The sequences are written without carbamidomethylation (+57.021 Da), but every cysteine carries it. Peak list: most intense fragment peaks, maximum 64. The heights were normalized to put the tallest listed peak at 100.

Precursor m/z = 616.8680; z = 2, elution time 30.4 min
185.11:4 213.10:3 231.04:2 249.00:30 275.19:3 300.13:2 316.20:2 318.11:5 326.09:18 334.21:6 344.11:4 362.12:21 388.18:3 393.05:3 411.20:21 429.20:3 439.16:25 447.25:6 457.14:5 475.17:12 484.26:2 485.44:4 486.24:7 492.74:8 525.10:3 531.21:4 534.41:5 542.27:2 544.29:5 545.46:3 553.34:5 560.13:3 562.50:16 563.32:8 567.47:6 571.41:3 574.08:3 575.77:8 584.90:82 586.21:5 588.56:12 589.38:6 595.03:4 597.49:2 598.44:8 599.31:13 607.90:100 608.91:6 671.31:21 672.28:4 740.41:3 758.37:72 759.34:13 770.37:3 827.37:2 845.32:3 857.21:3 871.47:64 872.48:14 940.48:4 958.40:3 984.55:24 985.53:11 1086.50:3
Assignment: M(ox)TLISPSVLKK (very strong, 99%)
Modifications: oxidation on M1
Chemical formula: C55H101N13O16S
Precursor mass error: +0.4 ppm
Share of listed intensity explained: 59%
Peaks accounted for:
231.04  b2-H2O
249.00  b2
275.19  y2
334.21  a3
344.11  b3-H2O
362.12  b3
388.18  y3
447.25  a4
457.14  b4-H2O
475.17  b4
492.74  y9²⁺
544.29  b5-H2O
607.90  parent-H2O²⁺
671.31  y6
672.28  y6 isotope
740.41  y7-H2O
758.37  y7
759.34  y7 isotope
827.37  b8-H2O
845.32  b8
871.47  y8
872.48  y8 isotope
940.48  b9-H2O
958.40  b9
984.55  y9
985.53  y9 isotope
1086.50  b10

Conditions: The sample: run type: standard; material: synthetic tryptic peptide pool. Instrument: Orbitrap Fusion ETD; fragmentation: CID. Fragment m/z values are accurate only to about 0.5. Origin: chemical peptide synthesis.